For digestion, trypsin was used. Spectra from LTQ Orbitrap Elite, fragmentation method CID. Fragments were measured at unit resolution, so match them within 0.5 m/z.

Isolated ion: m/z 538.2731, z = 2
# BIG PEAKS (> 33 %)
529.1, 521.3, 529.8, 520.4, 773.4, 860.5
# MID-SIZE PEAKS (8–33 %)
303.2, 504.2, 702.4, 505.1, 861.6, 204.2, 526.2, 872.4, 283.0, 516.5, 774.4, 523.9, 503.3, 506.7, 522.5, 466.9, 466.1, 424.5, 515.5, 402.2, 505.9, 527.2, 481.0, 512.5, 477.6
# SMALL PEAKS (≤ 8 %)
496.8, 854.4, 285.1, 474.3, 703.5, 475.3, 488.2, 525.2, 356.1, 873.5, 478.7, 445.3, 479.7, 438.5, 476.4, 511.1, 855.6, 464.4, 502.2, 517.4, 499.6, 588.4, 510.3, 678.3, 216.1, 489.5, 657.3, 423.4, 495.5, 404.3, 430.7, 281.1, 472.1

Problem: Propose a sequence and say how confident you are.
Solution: SGASANDAVVGK, very high, 99%

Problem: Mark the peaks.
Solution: 204.2 -> y2 | 402.2 -> y4 | 588.4 -> y6 | 702.4 -> y7 | 773.4 -> y8 | 860.5 -> y9 | 216.1 -> b3 | 488.2 -> b6 | 872.4 -> b10 | 657.3 -> b8-NH3 | 854.4 -> b10-H2O | 303.2 -> y3 or b4 | 529.1 -> prec-H2O^2 | 703.5 -> y7 iso1 | 774.4 -> y8 iso1 | 861.6 -> y9 iso1 | 873.5 -> b10 iso1

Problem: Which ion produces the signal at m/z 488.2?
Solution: m/z 488.2, ion b6, the first 6 residues (SGASAN), charge 1+.